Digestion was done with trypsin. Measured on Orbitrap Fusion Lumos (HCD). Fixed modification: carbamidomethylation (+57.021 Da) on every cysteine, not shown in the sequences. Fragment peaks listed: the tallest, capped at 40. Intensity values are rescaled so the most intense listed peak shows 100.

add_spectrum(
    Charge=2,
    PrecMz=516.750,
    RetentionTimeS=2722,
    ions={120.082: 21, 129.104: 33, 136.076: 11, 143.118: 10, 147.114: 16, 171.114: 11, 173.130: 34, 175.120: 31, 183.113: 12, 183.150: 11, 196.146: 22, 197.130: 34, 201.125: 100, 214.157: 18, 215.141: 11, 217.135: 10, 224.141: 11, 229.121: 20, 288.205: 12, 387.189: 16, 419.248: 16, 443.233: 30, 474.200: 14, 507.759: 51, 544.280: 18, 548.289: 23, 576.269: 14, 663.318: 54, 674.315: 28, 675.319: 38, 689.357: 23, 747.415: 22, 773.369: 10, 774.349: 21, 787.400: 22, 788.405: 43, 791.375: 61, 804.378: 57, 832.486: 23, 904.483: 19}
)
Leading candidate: DLDLNDAEK
Reliability: confident
Could also be: nothing close
Elemental formula: C42H69N11O19 | Calculated mass: 1031.4771 Da | Backbone bonds with an ion: 4 of 8 | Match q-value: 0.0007 | Order not fixed by the main ion series: D1-L2, N5-E8
Explained peaks: {"a2": 201.13, "y7": 804.38, "y1-H2O": 129.10, "y6": 689.36, "b2": 229.12, "y1": 147.11, "y5": 576.27}